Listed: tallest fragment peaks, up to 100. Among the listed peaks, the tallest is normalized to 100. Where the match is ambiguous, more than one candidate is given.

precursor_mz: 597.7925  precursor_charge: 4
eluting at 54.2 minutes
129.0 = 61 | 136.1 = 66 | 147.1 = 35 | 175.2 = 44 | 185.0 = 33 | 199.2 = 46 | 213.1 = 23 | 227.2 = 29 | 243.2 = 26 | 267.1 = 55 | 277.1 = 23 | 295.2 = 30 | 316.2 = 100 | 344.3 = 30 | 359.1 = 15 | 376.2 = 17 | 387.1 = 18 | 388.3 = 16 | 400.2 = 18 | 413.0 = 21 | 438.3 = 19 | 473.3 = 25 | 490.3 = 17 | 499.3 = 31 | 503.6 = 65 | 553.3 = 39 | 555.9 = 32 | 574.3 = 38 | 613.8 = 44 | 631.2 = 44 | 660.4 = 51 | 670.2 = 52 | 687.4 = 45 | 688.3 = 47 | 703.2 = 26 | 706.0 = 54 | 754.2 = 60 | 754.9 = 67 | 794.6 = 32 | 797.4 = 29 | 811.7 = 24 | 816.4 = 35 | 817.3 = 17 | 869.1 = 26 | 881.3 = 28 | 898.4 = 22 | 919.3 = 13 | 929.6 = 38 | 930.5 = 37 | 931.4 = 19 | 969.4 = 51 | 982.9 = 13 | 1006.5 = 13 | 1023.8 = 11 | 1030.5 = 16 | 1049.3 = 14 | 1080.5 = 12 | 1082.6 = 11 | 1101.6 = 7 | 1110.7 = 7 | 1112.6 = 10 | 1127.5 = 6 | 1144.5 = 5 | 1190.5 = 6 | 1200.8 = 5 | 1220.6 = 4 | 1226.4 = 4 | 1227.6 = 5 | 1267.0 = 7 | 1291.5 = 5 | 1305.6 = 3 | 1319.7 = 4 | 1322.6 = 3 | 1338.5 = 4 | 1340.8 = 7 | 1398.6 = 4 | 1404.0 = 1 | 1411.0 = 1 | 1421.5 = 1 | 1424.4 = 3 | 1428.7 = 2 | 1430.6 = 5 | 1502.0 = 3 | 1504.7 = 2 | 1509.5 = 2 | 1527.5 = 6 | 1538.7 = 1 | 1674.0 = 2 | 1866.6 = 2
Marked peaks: y1 147.1 | y5 660.4 | y6 797.4 | y8(2+) 499.3 | y9 1112.6 | y10 1226.4 | y10(2+) 613.8 | y11(2+) 670.2 | y12(2+) 706.0 | y13(2+) 754.2 | y13(3+) 503.6 | y15(2+) 869.1 | y17(2+) 982.9 | b2 295.2 | b4 553.3 | b7 881.3 | b9 1049.3 | y1-H2O 129.0 | y3-H2O 387.1 | y11-NH3 1322.6 | b10-H2O 1144.5 | b12-H2O(2+) 687.4 | a2 267.1 | b2-H2O or b4(2+) 277.1
Peptide call: FFEEVNDPALNDSLHRVEEK (almost certain, 99%)
Modifications: none
Chemical formula: C105H158N28O36
Share of listed intensity explained: 39%
From protein: Very long-chain specific acyl-CoA dehydrogenase, mitochondrial (acadvl.L, A0A1L8H4A9)
Position in protein: 96-115

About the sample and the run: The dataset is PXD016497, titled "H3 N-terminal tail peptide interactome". Species sampled: Xenopus laevis. Protein cleavage by trypsin. Note that the data were acquired on Orbitrap Fusion with HCD fragmentation. Fragments were measured at unit resolution, so match them within 0.5 m/z.